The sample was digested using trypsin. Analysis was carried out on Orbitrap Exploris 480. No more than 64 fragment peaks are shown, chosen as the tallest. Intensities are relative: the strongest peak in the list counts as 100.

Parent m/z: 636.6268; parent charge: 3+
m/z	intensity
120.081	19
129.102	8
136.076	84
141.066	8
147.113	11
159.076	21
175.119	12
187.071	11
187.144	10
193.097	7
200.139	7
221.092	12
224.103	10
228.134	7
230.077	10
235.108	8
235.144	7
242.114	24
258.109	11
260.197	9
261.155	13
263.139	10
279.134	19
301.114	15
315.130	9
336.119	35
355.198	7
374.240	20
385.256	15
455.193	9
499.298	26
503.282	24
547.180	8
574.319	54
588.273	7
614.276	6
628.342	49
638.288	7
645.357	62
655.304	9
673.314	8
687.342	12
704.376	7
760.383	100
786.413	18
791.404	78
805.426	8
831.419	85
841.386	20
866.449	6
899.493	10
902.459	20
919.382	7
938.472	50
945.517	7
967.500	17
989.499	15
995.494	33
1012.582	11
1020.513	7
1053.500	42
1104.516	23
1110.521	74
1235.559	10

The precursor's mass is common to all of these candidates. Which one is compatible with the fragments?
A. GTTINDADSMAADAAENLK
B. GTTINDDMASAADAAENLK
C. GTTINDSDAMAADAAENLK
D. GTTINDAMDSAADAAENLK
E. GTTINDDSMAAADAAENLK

GTTINDAMDSAADAAENLK (D). Matched b and y ions: 12 for A, 12 for B, 11 for C, 15 for D and 11 for E.

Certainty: near certain
Fragment matches: 129.10 -> y1-H2O | 141.07 -> b2-H2O | 147.11 -> y1 | 159.08 -> b2 | 187.07 -> int. DA | 200.14 -> int. IN-CO | 228.13 -> int. IN | 230.08 -> int. ND | 242.11 -> b3-H2O | 258.11 -> int. AAD | 260.20 -> y2 | 301.11 -> int. NDA | 315.13 -> int. AEN | 355.20 -> b4-H2O | 374.24 -> y3 | 503.28 -> y4 | 574.32 -> y5 | 645.36 -> y6 | 655.30 -> b7-H2O | 673.31 -> b7 | 760.38 -> y7 | 831.42 -> y8 | 902.46 -> y9 | 919.38 -> b9 | 989.50 -> y10 | 1104.52 -> y11 | 1235.56 -> y12